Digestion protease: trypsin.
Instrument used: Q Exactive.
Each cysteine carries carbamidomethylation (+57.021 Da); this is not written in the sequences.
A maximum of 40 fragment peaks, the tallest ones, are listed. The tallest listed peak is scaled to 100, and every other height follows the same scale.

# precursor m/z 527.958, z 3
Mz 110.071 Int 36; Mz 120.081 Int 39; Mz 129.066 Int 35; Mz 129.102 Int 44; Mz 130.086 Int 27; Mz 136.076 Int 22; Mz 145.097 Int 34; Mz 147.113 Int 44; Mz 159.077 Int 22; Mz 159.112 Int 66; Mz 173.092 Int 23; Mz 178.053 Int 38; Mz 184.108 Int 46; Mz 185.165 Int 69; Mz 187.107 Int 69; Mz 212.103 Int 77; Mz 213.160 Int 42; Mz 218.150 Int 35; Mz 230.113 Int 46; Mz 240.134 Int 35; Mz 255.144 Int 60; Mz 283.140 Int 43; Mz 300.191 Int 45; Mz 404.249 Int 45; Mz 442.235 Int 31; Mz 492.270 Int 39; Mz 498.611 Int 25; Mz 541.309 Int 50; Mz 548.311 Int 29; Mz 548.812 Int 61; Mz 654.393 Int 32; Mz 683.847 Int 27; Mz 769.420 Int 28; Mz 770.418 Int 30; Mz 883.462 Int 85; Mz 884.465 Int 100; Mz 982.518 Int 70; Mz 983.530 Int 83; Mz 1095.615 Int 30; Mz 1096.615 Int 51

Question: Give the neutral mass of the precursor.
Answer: The expression (m/z − 1.00728) × 3 evaluates to 1580.852 Da.

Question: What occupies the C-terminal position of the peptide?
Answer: Lysine (K).

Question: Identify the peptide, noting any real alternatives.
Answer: AGTASVLVNDLHSVAK
How sure: very strong, 99%

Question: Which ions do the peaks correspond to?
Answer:
* 147.113 = y1
* 218.150 = y2
* 159.112 = y3²⁺
* 404.249 = y4
* 541.309 = y5
* 654.393 = y6
* 769.420 = y7
* 883.462 = y8
* 442.235 = y8²⁺
* 1095.615 = y10
* 548.311 = y10²⁺
* 129.066 = b2
* 230.113 = b3
* 129.102 = y1-H2O
* 130.086 = y1-NH3
* 300.191 = y3-NH3
* 212.103 = b3-H2O
* 283.140 = b4-H2O
* 145.097 = internal TA-CO
* 159.077 = internal GT
* 173.092 = internal TA
* 185.165 = internal VL-CO
* 187.107 = internal SV
* 213.160 = internal VL
* 110.071 = immonium H

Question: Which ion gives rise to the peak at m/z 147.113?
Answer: The identity of the m/z 147.113 peak is y1: the last residue (K), charge 1+.

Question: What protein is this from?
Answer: Terpene synthase (RAM_16480, A0A9R0U8G6), residues 277 to 292.

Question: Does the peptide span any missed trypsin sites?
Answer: There are none.